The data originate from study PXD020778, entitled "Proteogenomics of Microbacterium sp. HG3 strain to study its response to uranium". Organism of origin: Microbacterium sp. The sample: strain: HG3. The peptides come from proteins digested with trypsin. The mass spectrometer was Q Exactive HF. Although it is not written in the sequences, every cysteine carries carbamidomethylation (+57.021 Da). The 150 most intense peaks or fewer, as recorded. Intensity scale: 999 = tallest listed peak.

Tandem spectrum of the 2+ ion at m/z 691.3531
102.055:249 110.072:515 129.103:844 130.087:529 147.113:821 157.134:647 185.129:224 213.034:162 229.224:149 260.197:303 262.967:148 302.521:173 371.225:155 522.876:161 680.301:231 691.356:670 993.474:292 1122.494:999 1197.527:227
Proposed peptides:
  ASSRYDIAEELK: 90%
PTMs: none
Monoisotopic mass: 1380.6885 Da
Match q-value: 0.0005
Precursor neutral mass: 1380.692 Da
Order taken from the database: A1-D6, I7-E9
Fragment assignments: y1 +K = 147.113, y2 +L = 260.197, b6 = 680.301, b9 +IAE = 993.474, y1-H2O = 129.103, y1-NH3 = 130.087, y3-H2O = 371.225, precursor^2 = 691.356, internal IA-CO = 157.134, internal IA = 185.129, E immonium = 102.055